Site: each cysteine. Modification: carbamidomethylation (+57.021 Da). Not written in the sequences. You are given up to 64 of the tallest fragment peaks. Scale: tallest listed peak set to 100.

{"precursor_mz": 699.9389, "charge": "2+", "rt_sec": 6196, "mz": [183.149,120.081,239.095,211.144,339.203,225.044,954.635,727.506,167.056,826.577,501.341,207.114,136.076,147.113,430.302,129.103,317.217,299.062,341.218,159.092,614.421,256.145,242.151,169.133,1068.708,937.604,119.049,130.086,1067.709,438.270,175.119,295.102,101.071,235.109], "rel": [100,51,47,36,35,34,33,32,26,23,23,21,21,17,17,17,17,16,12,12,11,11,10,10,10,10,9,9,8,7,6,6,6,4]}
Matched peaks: 147.113 -> y1; 317.217 -> y3; 430.302 -> y4; 501.341 -> y5; 614.421 -> y6; 727.506 -> y7; 826.577 -> y8; 954.635 -> y9; 1067.709 -> y10; 235.109 -> b2; 129.103 -> y1-H2O; 130.086 -> y1-NH3; 937.604 -> y9-NH3; 207.114 -> a2; 242.151 -> internal-ALG; 339.203 -> internal-PIQ; 341.218 -> internal-IQV; 438.270 -> internal-PIQV; 101.071 -> Imm-Q; 120.081 -> Imm-F; 1068.708 -> y10 iso1
First choice: FSPIQVLIALGLK
How sure: 99%
Formula: C68H115N15O16; Monoisotopic mass: 1397.8646 Da; Precursor error: -1.0 ppm; Bond coverage: 10 of 12; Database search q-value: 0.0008; Neutral mass: 1397.863 Da; Residues whose order the peaks leave open: F1-S2, G11-L12

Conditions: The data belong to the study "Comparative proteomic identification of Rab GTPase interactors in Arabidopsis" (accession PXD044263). The sample was sourced from Arabidopsis thaliana. The sample: strain: Col-0; material: roots; treatment: naphthyl acetic acid; dose: 5 µM; time: 3 days after treatment (17 days growth); medium: 0.3x Murashige and Skoog, 1% sucrose, liquid; extract: anti-GFP co-immunoprecipitation of crosslinked microsomes. Digest: trypsin. Measurements were performed with Q Exactive as the instrument.